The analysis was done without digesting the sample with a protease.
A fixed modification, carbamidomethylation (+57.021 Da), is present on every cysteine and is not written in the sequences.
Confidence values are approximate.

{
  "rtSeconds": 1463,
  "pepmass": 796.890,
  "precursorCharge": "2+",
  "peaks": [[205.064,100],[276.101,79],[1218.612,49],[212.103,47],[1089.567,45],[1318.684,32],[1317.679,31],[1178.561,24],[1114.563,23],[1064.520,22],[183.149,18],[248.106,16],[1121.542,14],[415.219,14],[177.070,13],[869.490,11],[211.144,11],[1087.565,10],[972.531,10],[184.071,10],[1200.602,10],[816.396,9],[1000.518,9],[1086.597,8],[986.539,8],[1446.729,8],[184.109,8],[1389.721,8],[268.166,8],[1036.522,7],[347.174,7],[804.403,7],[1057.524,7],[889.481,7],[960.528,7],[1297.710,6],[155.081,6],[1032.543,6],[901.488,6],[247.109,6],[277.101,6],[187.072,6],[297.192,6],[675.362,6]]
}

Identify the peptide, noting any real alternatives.
M[Oxidation]GAVEGYRIAGGPLGE, 0.99

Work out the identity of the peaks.
  415.22 y4
  869.49 y9
  1032.54 y10
  1089.57 y11
  1218.61 y12
  1317.68 y13
  205.06 b2
  276.10 b3
  1064.52 b10
  1121.54 b11
  1178.56 b12
  187.07 y2-H2O
  1200.60 y12-H2O
  212.10 b3-CH4SO
  816.40 b8-CH4SO
  1000.52 b10-CH4SO
  1114.56 b12-CH4SO
  177.07 a2
  248.11 a3
  1036.52 a10
  155.08 internal GP
  183.15 internal PL-CO
  211.14 internal PL
  268.17 internal GPL
  1318.68 y13 isotope

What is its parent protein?
Chlorophyll a-b binding protein, chloroplastic (CARCAB1, O81391, Medicago sativa), residues 169 to 184; the same sequence is also encoded elsewhere (other genes: 11).

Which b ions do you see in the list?
b2, b3, b10, b11 and b12.

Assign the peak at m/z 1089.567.
You are looking at y11 at m/z 1089.567, which corresponds to the last 11 residues (GYRIAGGPLGE), charge 1+.